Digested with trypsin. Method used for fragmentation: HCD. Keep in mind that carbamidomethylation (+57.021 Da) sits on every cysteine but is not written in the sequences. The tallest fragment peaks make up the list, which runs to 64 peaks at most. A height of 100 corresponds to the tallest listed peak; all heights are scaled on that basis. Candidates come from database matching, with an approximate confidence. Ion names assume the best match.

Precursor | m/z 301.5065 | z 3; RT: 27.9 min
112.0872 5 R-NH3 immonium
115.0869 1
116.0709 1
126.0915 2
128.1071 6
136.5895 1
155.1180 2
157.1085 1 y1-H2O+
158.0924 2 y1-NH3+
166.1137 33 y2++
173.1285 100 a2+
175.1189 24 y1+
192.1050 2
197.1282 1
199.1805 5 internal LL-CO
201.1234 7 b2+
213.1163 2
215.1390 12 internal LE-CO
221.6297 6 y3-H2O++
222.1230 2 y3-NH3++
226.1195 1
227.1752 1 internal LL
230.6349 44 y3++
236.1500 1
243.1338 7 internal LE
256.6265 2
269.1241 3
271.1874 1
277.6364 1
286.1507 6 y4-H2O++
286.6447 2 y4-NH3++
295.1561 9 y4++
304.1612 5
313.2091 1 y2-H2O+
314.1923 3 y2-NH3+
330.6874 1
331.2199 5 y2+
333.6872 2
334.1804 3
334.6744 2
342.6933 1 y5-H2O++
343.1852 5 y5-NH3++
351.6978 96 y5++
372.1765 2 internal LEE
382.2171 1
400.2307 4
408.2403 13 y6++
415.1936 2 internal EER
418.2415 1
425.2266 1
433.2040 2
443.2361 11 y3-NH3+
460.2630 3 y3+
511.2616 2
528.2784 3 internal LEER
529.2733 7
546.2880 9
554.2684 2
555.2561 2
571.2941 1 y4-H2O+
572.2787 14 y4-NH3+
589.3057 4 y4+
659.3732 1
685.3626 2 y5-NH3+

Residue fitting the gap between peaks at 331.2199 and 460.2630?
The spacing of 129.0431 matches glutamate (E), whose residue mass is 129.0426.

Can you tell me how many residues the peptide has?
7 residues long.

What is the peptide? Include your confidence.
SLLEERR (near certain)

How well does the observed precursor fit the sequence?
The deviation from the calculated m/z of 301.5067 is -0.5 ppm.

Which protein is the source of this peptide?
SAGA-associated factor 29 (SGF29, Q96ES7), residues 89 to 95; the same sequence is also encoded elsewhere (other genes: 1).